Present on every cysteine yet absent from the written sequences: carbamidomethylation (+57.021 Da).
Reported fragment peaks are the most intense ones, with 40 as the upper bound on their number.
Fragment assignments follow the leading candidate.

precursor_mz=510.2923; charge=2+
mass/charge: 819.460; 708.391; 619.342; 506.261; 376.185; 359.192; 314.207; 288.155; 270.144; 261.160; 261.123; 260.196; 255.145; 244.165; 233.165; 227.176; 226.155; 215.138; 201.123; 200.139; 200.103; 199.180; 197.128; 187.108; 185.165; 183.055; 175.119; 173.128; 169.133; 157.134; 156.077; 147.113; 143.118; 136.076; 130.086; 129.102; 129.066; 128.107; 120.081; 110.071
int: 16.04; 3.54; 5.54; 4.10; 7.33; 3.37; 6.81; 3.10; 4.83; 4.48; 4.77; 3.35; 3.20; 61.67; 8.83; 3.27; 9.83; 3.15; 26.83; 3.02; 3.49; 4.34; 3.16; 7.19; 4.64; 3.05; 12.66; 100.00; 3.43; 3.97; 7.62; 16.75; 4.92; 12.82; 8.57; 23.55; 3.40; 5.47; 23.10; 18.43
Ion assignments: 147.113 [y1 +K]; 244.165 [y2 +P]; 359.192 [y3 +D]; 506.261 [y4 +F]; 619.342 [y5 +L]; 819.460 [y7 +SL]; 201.123 [b2 +TV]; 288.155 [b3 +S]; 129.102 [y1-H2O]; 130.086 [y1-NH3]; 226.155 [y2-H2O]; 270.144 [b3-H2O]; 173.128 [a2]; 187.108 [int VS]; 199.180 [int LL-CO]; 227.176 [int LL]; 233.165 [int LF-CO]; 261.160 [int LF]; 314.207 [int SLL]; 376.185 [int LFD]; 120.081 [Imm-F]
Peptide matches:
1. TVSLLFDPK (0.99)
Chemical formula: C48H78N10O14
Mass error: +0.1 ppm
Cleavages seen: 7 of 8
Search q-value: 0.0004

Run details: Species in the dataset: Spodoptera frugiperda and Trichoplusia ni. Sample conditions: strain: Sf21; material: cells; extract: tryptic peptides, high pH reversed-phase prefractionated; method: MaxQuant Andromeda peak list, HCD FTMS. Proteolysis was carried out with trypsin. Fragment peaks have been charge-reduced to 1+ wherever their charge could be determined.